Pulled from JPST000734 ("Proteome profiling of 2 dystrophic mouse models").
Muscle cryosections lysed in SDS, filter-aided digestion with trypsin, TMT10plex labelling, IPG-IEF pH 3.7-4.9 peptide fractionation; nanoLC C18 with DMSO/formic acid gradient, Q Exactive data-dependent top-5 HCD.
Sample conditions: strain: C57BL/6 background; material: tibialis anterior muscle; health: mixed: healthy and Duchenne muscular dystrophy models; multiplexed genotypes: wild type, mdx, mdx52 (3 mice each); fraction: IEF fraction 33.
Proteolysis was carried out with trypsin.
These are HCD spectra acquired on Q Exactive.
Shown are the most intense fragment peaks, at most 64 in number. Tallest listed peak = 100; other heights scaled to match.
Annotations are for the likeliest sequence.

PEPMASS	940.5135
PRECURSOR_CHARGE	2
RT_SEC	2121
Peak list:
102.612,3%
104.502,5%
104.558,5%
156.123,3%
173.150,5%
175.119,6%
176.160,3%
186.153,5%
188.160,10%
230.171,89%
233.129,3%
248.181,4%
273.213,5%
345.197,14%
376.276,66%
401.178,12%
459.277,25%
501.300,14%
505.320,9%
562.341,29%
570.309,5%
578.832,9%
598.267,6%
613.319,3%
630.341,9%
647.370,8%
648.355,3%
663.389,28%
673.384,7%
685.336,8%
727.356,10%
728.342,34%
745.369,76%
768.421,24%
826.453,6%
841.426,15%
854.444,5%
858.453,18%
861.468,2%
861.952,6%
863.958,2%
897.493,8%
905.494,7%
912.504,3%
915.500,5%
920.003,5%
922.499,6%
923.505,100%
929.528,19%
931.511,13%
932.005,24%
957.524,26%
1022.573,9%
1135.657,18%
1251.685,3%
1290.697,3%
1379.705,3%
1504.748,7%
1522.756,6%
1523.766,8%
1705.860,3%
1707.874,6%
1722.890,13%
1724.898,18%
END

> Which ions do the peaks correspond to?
{"923.51": "y6", "230.17": "whole tag", "745.37": "b4", "376.28": "y1", "728.34": "b4-NH3", "562.34": "y3", "663.39": "y4", "957.52": "b6", "932.01": "precursor-NH3++", "768.42": "y11++", "929.53": "a6", "1135.66": "y8", "858.45": "b5", "841.43": "b5-NH3", "345.20": "b1", "501.30": "b2", "931.51": "precursor-H2O++", "401.18": "int. RED", "727.36": "b4-H2O", "630.34": "b3", "505.32": "y2", "1022.57": "y7", "1504.75": "b11", "905.49": "y6-H2O", "826.45": "y5", "613.32": "b3-NH3"}

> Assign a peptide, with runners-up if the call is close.
(tmt)-DREDLVPYTGEK(tmt)
Probability correct: 99%
Alternative assignments: none

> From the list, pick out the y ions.
y1, y2, y3, y4, y5, y6, y7, y8 and y11.